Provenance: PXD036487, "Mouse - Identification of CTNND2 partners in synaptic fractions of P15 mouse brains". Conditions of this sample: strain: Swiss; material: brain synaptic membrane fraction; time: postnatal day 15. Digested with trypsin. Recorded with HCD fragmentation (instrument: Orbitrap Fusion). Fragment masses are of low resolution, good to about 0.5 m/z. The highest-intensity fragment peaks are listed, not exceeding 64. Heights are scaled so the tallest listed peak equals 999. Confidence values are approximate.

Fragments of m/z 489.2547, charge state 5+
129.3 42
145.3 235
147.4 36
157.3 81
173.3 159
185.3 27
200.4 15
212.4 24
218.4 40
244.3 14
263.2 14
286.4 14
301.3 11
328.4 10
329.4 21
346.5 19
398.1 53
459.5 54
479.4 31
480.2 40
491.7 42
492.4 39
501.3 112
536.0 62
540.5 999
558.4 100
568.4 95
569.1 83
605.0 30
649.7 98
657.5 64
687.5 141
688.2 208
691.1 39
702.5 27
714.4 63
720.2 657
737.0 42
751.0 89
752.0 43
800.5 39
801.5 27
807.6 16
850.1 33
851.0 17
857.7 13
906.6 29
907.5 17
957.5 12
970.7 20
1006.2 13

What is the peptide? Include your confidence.
TALPNMDREAKEEYHVVIQAK
Estimated probability: 99%

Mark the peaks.
m/z 540.5: y5-H2O
m/z 720.2: y18³⁺
m/z 145.3: a2
m/z 173.3: b2
m/z 687.5: y17³⁺
m/z 558.4: y5
m/z 649.7: y16³⁺
m/z 657.5: y6
m/z 459.5: y4
m/z 398.1: y7²⁺
m/z 129.3: y1-H2O
m/z 218.4: y2
m/z 147.4: y1

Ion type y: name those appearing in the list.
y1, y2, y4, y5, y6, y7, y16, y17 and y18.

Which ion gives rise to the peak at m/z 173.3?
The ion b2 accounts for m/z 173.3: the first 2 residues (TA), charge 1+.

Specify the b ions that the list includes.
b2.

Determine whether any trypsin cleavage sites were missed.
2, C-terminal to R8 and K11.